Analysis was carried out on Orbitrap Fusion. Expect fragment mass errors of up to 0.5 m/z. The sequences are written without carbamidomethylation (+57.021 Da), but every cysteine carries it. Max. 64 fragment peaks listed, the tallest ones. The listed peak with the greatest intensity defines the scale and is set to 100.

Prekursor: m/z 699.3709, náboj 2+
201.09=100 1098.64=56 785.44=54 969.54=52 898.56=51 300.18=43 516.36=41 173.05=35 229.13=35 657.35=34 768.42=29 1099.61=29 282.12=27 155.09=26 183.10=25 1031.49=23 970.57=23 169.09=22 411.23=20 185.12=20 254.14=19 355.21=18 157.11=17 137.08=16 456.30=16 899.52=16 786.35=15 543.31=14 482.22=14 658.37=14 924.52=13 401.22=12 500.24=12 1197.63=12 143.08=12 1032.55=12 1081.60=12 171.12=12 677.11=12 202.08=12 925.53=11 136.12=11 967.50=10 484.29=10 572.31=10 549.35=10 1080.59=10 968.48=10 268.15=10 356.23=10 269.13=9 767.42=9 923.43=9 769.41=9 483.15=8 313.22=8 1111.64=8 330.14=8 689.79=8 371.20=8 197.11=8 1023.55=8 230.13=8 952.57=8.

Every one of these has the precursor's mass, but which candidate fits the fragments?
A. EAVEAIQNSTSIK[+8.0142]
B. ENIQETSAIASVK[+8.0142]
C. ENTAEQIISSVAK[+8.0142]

Answer A: EAVEAIQNSTSIK[+8.0142]. Counting the matched b and y ions gives 15 for A, 2 for B and 3 for C.

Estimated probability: 0.99
Peak assignments: {"y1-H2O": 137.08, "y1": 155.09, "a2": 173.05, "b2-H2O": 183.10, "b2": 201.09, "y2": 268.15, "b3-H2O": 282.12, "b3": 300.18, "y3": 355.21, "a4": 401.22, "b4-H2O": 411.23, "y4": 456.30, "b5-H2O": 482.22, "b5": 500.24, "y5": 543.31, "y6": 657.35, "y6 M+1": 658.37, "y7-H2O": 767.42, "y7-NH3": 768.42, "y7-NH3 M+1": 769.41, "y7": 785.44, "y7 M+1": 786.35, "y8": 898.56, "y8 M+1": 899.52, "b9-H2O": 924.52, "y9-NH3": 952.57, "y9": 969.54, "y9 M+1": 970.57, "y10-H2O": 1080.59, "y10-NH3": 1081.60, "y10": 1098.64, "y10 M+1": 1099.61, "y11": 1197.63}